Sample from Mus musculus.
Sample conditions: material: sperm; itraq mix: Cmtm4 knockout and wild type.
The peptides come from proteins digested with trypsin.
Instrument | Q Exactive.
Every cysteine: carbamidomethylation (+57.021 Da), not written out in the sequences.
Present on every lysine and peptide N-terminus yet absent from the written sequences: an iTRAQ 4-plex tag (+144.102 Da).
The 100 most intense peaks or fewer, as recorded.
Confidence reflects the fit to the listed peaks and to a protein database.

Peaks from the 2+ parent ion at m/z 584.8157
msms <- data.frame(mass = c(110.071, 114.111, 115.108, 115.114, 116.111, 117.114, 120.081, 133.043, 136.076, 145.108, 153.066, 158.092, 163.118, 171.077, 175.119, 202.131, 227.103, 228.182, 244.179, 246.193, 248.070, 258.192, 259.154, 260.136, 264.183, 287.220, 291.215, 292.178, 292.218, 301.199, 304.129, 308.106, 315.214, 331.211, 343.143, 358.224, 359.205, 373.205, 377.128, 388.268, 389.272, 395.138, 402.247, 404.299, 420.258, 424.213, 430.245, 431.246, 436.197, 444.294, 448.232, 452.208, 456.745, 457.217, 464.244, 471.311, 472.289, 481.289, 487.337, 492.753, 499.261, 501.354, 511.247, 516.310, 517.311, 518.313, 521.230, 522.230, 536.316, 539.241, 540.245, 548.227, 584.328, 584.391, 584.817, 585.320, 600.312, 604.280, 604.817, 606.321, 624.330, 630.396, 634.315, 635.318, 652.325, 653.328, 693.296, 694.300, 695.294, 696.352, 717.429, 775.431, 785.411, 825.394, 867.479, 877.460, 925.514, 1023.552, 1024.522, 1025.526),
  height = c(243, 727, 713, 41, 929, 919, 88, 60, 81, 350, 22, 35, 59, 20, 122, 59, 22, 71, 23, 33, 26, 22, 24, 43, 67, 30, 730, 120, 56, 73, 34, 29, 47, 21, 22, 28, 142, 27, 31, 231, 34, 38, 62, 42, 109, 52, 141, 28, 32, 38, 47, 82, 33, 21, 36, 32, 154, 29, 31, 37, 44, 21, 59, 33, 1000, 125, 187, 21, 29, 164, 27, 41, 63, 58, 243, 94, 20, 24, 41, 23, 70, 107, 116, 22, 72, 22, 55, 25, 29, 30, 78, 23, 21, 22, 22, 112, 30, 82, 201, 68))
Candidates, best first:
1. FCSLPEK (0.99)
Molecular formula: C47[13C]6H85N11[15N]2O14S | Monoisotopic mass: 1167.6202 Da | Error: -2.8 ppm | Matched intensity: 70% | Cleavages seen: 6 of 6 | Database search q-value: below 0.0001 | Protein match: Tripeptidyl-peptidase 2 (Tpp2, Q64514) | Protein positions: 709-715 | Precursor neutral mass: 1167.617 Da | Order not shown by the fragments: none
Marked peaks: 114.11 -> tag reporter, 115.11 -> tag reporter, 115.11 -> tag reporter, 116.11 -> tag reporter, 117.11 -> tag reporter, 120.08 -> imm(F), 133.04 -> imm(C(cam)), 145.11 -> tag ion, 227.10 -> internal PE, 248.07 -> internal CS, 264.18 -> a1, 291.22 -> y1, 292.18 -> b1, 292.22 -> y1 isotope, 402.25 -> y2-H2O, 420.26 -> y2, 424.21 -> a2, 452.21 -> b2, 511.25 -> a3, 517.31 -> y3, 518.31 -> y3 isotope, 521.23 -> b3-H2O, 522.23 -> b3-H2O isotope, 539.24 -> b3, 540.25 -> b3 isotope, 584.82 -> prec++, 585.32 -> prec++ isotope, 624.33 -> a4, 630.40 -> y4, 634.32 -> b4-H2O, 635.32 -> b4-H2O isotope, 652.33 -> b4, 653.33 -> b4 isotope, 717.43 -> y5, 877.46 -> y6